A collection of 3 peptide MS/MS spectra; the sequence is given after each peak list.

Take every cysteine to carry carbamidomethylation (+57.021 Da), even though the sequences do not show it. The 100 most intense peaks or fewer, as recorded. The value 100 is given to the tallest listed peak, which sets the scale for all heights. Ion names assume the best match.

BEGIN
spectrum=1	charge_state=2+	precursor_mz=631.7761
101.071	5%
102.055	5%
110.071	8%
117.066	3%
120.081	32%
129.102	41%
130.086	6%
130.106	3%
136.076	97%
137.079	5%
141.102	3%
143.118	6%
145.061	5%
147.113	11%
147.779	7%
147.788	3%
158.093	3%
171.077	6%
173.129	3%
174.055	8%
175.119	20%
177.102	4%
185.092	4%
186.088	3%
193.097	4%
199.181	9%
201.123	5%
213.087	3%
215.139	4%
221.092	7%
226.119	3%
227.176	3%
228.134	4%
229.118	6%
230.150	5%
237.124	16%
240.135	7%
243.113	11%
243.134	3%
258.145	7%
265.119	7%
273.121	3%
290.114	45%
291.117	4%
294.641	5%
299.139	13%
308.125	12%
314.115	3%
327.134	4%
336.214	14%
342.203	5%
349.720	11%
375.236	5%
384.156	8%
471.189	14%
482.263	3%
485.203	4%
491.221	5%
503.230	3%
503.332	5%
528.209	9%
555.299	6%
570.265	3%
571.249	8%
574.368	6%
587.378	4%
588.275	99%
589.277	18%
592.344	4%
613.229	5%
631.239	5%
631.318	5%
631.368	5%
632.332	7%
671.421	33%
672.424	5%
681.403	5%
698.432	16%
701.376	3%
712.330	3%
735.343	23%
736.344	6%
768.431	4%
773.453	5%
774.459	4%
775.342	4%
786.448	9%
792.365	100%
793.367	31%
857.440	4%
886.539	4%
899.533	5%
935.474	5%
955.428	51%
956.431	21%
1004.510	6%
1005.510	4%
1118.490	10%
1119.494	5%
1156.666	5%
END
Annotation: y7 792.365 | y5 588.275 | imm Y 136.076 | y8 955.428 | imm F 120.081 | y7 iso1 793.367 | y6 735.343 | y8 iso1 956.431 | y1 175.119 | y5 iso1 589.277 | internal PSN 299.139 | y9 1118.490 | y5-NH3 571.249 | internal YYG 384.156 | internal YG 221.092 | y6 iso1 736.344 | y5^2 294.641 | imm Y iso1 137.079 | y4 491.221 | y9 iso1 1119.494 | internal YY 327.134 | internal YG-CO 193.097 | internal PS 185.092 | y7-NH3 775.342 | y5-H2O 570.265 | y2-NH3 273.121 | y1-NH3 158.093
Putative peptide: [+42.0106]-TYYGFPSNDR isolated at M+1, probability 90%
Modifications: acetylation on the N-terminus
Stretches of unproven order: S7-D9

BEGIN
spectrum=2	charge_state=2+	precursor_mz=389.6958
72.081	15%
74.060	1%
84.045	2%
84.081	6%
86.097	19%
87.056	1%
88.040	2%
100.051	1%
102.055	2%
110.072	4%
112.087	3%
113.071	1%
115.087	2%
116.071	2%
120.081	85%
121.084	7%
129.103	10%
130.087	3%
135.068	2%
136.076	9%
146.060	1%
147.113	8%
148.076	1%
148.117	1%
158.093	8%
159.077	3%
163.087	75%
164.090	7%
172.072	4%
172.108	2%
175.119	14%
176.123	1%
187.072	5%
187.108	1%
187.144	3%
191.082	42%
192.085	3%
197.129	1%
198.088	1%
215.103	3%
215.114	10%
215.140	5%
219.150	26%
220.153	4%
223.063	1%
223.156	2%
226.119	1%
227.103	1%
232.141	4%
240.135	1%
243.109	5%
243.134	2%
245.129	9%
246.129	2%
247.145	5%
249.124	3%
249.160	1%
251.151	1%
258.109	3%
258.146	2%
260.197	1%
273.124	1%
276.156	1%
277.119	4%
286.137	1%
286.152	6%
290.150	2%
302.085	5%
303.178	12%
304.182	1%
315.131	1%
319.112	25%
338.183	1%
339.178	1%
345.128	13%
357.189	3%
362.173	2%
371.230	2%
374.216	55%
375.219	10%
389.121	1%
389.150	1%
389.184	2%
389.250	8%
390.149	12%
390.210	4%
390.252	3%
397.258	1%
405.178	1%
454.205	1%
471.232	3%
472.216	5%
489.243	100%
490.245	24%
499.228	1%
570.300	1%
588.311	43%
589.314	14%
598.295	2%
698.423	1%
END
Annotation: y5 489.243 | imm F 120.081 | y4 374.216 | y6 588.311 | y5 iso1 490.245 | imm V 72.081 | y1 175.119 | y6 iso1 589.314 | y3 303.178 | y2-NH3 215.114 | y4 iso1 375.219 | y1-NH3 158.093 | imm F iso1 121.084 | y3-NH3 286.152 | y5-NH3 472.216 | internal DA 187.072 | y2 232.141 | imm R-NH3 112.087 | y5-H2O 471.232 | internal DAA 258.109 | internal VD 215.103 | internal DA-CO 159.077 | y4-NH3 357.189 | imm D 88.040 | y6-H2O 570.300 | internal VD-CO 187.108 | internal DAAG 315.131 | internal VDA 286.137 | y1 iso1 176.123 | y3 iso1 304.182
Putative peptide: [+42.0106]-FVDAAGR isolated at M+1, probability 90%
Modifications: acetylation on the N-terminus
Stretches of unproven order: none

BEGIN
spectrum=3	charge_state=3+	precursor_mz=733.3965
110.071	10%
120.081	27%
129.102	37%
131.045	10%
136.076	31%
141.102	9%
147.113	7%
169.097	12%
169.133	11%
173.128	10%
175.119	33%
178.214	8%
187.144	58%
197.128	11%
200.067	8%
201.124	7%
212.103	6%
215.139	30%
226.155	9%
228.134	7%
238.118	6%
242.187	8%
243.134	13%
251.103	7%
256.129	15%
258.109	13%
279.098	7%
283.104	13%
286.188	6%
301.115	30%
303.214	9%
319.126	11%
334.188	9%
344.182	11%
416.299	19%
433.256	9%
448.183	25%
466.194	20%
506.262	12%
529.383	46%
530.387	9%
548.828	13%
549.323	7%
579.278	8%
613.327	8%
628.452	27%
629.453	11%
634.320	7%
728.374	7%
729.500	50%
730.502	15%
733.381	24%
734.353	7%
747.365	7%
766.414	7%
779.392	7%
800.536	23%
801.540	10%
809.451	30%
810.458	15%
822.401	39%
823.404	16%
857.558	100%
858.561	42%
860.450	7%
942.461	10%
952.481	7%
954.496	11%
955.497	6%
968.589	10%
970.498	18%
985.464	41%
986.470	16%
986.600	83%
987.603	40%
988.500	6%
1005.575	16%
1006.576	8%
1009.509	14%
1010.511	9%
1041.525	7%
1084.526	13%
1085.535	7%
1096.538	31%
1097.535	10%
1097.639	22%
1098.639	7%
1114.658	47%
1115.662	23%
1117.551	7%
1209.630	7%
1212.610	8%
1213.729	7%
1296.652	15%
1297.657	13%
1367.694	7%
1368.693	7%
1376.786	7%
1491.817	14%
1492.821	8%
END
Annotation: y8 857.558 | y9 986.600 | y6 729.500 | y10 1114.658 | y4 529.383 | y8 iso1 858.561 | y9 iso1 987.603 | y1 175.119 | imm Y 136.076 | y5 628.452 | imm F 120.081 | y7 800.536 | y10 iso1 1115.662 | y10-NH3 1097.639 | y3 416.299 | y6 iso1 730.502 | y13 1491.817 | y10-H2O^2 548.828 | internal QE 258.109 | internal KDYV 506.262 | y5 iso1 629.453 | y7 iso1 801.540 | internal TV-CO 173.128 | y9-H2O 968.589 | y2 303.214 | y4 iso1 530.387 | internal LK 242.187 | y13 iso1 1492.821 | y11 1213.729 | internal TV 201.124 | internal DY-CO 251.103 | y10-NH3^2 549.323 | y12 1376.786 | y10-NH3 iso1 1098.639 | internal VQ 228.134 | internal DY 279.098 | y2-NH3 286.188
Putative peptide: [+42.0106]-SSTFLKDYVQEGATVLIKR isolated at M+1, probability 90%
Modifications: acetylation on the N-terminus
Stretches of unproven order: S1-K6

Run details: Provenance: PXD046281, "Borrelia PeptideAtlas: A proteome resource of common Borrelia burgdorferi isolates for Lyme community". Sample source (organism): Borreliella burgdorferi. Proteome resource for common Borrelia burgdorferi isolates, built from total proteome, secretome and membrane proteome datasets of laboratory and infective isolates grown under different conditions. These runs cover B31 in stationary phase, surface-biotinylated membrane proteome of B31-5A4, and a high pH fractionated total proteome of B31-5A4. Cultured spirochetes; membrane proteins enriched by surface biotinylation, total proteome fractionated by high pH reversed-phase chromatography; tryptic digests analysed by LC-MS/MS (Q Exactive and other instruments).